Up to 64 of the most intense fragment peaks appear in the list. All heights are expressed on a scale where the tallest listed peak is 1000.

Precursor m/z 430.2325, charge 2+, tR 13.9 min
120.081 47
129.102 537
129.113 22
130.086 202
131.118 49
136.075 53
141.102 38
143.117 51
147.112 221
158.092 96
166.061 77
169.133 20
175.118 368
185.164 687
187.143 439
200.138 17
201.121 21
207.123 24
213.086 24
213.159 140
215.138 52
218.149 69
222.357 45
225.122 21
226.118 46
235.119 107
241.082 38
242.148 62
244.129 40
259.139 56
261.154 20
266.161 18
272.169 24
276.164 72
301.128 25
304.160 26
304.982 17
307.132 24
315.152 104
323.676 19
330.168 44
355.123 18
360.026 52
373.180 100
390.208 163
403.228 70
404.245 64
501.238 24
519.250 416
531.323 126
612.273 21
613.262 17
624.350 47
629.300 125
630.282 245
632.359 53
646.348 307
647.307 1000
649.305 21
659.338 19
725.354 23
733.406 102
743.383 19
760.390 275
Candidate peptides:
1. VLQENTR (confidence 0.99)
Modified residues: none
Elemental formula: C35H62N12O13
Theoretical neutral mass: 858.4559 Da
Error: -6.4 ppm
Protein match: Transcription initiation factor TFIID subunit 1 (Taf1, Q80UV9)
Protein's organism: Mus musculus
Peak assignments:
mz,ion
175.118,y1
276.164,y2
390.208,y3
519.250,y4
647.307,y5
760.390,y6
213.159,b2
158.092,y1-17
259.139,y2-17
373.180,y3-17
501.238,y4-18
629.300,y5-18
630.282,y5-17
315.152,y5-18^2
185.164,a2
242.148,int(LQ)
129.113,imm R

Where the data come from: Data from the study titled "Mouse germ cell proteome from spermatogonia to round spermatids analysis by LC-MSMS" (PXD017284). This one is from Mus musculus. Proteomic profiling of mouse male germ cells isolated at nine sub-stages of spermatogenesis, from spermatogonia through meiosis to round spermatids. Each sample's peptides were split into five high-pH fractions and each fraction was analysed three times. Protein digestion was performed with trypsin. Fragmentation by HCD; spectra measured on Q Exactive HF.